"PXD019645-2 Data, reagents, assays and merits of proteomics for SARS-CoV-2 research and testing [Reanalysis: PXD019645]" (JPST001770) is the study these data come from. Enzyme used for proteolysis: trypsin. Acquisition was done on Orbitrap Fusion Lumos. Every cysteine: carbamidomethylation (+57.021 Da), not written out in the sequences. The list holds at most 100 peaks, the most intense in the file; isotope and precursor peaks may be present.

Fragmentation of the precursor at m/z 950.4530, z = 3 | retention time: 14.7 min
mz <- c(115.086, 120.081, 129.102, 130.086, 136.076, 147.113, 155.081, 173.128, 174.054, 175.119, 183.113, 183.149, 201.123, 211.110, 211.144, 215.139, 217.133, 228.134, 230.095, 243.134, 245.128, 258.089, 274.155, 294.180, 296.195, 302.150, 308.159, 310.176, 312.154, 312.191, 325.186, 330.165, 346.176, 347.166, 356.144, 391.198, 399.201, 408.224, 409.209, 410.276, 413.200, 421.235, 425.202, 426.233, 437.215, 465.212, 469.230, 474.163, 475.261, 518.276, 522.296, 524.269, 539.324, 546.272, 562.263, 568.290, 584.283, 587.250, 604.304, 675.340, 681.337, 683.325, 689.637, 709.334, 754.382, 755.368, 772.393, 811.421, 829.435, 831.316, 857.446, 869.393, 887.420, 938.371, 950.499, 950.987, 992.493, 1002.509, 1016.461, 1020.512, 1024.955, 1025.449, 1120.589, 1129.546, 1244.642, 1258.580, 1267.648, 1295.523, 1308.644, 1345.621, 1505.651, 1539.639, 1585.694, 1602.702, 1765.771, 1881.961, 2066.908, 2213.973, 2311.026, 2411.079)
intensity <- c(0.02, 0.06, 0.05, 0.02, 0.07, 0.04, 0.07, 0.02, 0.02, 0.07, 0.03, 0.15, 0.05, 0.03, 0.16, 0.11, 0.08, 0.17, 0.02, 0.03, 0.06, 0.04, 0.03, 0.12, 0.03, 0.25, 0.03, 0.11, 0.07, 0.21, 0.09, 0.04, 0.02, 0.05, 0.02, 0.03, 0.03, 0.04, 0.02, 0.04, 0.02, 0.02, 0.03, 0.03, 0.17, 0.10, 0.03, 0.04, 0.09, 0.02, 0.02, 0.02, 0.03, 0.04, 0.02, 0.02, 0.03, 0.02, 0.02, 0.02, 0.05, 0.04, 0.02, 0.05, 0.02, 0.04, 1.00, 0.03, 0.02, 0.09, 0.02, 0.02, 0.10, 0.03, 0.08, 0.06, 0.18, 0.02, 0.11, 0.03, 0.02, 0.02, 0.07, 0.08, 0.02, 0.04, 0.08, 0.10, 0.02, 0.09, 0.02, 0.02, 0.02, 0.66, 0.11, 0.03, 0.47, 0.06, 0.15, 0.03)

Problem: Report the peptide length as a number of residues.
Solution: It has 25 residues.

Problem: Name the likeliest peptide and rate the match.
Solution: INPLTPFPGFYPCSEIEDPAEKGDR
Probability correct: 90%
Not ruled out: INPTLPFPGFYPCSEIEDPAEKGDR [5%]
These differ by one swap of neighbours.

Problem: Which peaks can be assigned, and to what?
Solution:
| m/z | ion |
|---|---|
| 772.393 | y7 |
| 1602.702 | y14 |
| 2066.908 | y18 |
| 302.150 | int(FPG) |
| 312.191 | int(PLT) |
| 228.134 | b2 |
| 211.144 | int(PL) |
| 183.149 | int(PL-CO) |
| 2311.026 | y20 |
| 294.180 | int(PLT-H2O) |
| 215.139 | int(LT) |
| 1765.771 | y15 |
| 1016.461 | y9 |
| 887.420 | y8 |
| 465.212 | int(PGFY) |
| 325.186 | b3 |
| 1345.621 | y12 |
| 475.261 | y4 |
| 1129.546 | y10 |
| 217.133 | int(PF-CO) |
| 136.076 | imm(Y) |
| 175.119 | y1 |
| 312.154 | int(SEI-H2O) |
| 155.081 | int(PG) |
| 245.128 | int(PF) |
| 2213.973 | y19 |
| 120.081 | imm(F) |
| 709.334 | int(PFPGFY) |
| 347.166 | y3 |
| 474.163 | int(PCSE) |
| 1258.580 | y11 |
| 330.165 | int(SEI) |
| 258.089 | int(PC) |
| 546.272 | int(PFPGF) |
| 755.368 | y7-NH3 |
| 243.134 | int(EI) |
| 399.201 | int(PFPG) |
| 211.110 | b2-NH3 |
| 426.233 | int(NPLT) |
| 308.159 | b3-NH3 |
| 346.176 | int(TPF) |
| 604.304 | y5 |
| 675.340 | y6 |
| 1025.449 | y18-H2O++ 13C |
| 587.250 | int(PCSEI) |
| 1505.651 | y13 |
| 562.263 | int(PGFYP) |
| 522.296 | b5-NH3 |
| 230.095 | int(PC-CO) |
| 1024.955 | y18-H2O++ |
| 754.382 | y7-H2O |

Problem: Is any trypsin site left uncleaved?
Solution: The peptide has 1, after K22.

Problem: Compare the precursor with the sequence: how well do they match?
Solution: Computed m/z 950.4532, giving -0.2 ppm error.

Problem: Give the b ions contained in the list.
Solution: b2 and b3.

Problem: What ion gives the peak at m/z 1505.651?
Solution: Identity of m/z 1505.651: y13 - the last 13 residues (CSEIEDPAEKGDR), charge 1+.